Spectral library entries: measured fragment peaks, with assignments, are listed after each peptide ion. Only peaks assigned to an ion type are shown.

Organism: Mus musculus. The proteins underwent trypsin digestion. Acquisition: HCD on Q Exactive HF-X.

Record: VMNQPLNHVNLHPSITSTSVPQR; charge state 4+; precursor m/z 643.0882
- 200.619 15 (y3(2+))
- 203.121 84 (a2)
- 231.117 31 (b2)
- 400.229 100 (y3)
- 499.300 14 (y4)
- 586.332 24 (y5)
- 586.817 26 (y11(2+))
- 655.351 20 (y12(2+))
- 687.371 24 (y6)
- 699.708 42 (y19(3+))
- 768.917 16 (y14(2+))
- 774.408 37 (y7)
- 791.396 12 (b14(2+))
- 875.456 45 (y8)
- 988.536 18 (y9)
- 1049.065 54 (y19(2+))
- 1075.565 15 (y10)
- 1172.625 76 (y11)
Probability: 0.99

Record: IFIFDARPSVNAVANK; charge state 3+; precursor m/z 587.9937
- 129.102 60 (y1-18)
- 130.086 9 (y1-17)
- 147.113 15 (y1)
- 186.088 5 (NA internal)
- 233.165 100 (a2)
- 243.147 5 (b2-18)
- 244.129 11 (y2-17)
- 261.158 77 (b2)
- 315.165 7 (y3-17)
- 332.193 26 (y3)
- 374.242 5 (b3)
- 431.261 5 (y4)
- 555.304 4 (y11-17(2+))
- 563.819 42 (y11(2+))
- 565.310 5 (b10-17(2+))
- 621.334 16 (y12(2+))
- 686.352 3 (y13-17(2+))
- 694.867 42 (y13(2+))
- 742.894 4 (b14-17(2+))
- 743.396 5 (b14-17(2+)+i)
- 751.409 59 (b14(2+))
- 824.944 24 (y15(2+))
- 899.489 7 (y9)
- 1241.656 10 (y12)
- 1243.635 5 (b11-17)
- 1388.742 5 (y13)
Probability: 0.99